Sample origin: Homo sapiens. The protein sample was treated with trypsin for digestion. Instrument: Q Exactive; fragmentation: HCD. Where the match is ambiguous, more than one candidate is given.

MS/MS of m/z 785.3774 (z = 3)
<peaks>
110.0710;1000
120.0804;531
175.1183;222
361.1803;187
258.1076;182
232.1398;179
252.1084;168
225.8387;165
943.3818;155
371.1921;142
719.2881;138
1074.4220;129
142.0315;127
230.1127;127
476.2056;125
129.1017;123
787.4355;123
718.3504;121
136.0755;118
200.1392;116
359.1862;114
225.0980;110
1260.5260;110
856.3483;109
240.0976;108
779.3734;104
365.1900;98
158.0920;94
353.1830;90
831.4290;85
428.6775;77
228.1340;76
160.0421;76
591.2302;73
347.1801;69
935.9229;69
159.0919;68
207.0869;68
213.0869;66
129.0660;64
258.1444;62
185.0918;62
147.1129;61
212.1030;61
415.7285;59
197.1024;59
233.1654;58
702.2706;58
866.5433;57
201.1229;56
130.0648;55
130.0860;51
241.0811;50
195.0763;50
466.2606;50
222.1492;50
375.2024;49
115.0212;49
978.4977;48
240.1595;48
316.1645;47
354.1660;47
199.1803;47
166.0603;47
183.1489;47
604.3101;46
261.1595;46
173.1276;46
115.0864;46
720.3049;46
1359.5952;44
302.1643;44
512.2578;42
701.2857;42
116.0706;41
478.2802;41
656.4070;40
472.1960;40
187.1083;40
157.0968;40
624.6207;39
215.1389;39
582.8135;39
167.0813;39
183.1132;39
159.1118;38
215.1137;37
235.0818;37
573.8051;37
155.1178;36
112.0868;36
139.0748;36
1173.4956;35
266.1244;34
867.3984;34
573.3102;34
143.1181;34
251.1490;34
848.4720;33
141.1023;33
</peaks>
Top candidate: QELIHNLFVSVMSHQDDEGR
P(correct): 99%
PTMs: none | Error: -0.7 ppm | Bonds covered: 17 of 19 | From protein: Protein polybromo-1 (PBRM1, Q86U86) | Organism: Homo sapiens | Precursor neutral mass: 2353.110 Da | Specificity: one end was not made by the enzyme | Residues the ladder does not order: Q1-E2, N6-L7
Fragment matches: Imm-H at 110.0710; Imm-R-NH3 at 112.0868; Imm-F at 120.0804; y1-NH3 at 158.0920; internal VS-CO at 159.1118; y1 at 175.1183; internal VS at 187.1083; internal SH-CO at 197.1024; internal NL-CO at 200.1392; internal SH-H2O at 207.0869; y2-NH3 at 215.1137; internal SH at 225.0980; internal NL at 228.1340; a2 at 230.1127; y2 at 232.1398; internal LF-CO at 233.1654; b2-H2O at 240.0976; b2-NH3 at 241.0811; internal IH at 251.1490; internal HN at 252.1084; b2 at 258.1076; internal LF at 261.1595; internal HQ at 266.1244; b5-H2O++ at 302.1643; b3-H2O at 353.1830; b3-NH3 at 354.1660; b6-H2O++ at 359.1862; y3 at 361.1803; internal IHN at 365.1900; b3 at 371.1921; internal NLF at 375.2024; b7-H2O++ at 415.7285; y7++ at 428.6775; b4-H2O at 466.2606; y8++ at 472.1960; y4 at 476.2056; internal HNLF at 512.2578; b10-NH3++ at 582.8135; y5 at 591.2302; b5-NH3 at 604.3101; y6-H2O at 701.2857; y6-NH3 at 702.2706; b6-NH3 at 718.3504; y6 at 719.2881; precursor-H2O+++ at 779.3734; b7-NH3 at 831.4290; b7 at 848.4720; y7 at 856.3483; y15++ at 867.3984; y16++ at 935.9229; y8 at 943.3818; b8-NH3 at 978.4977; y9 at 1074.4220; y10 at 1173.4956; y11 at 1260.5260; y12 at 1359.5952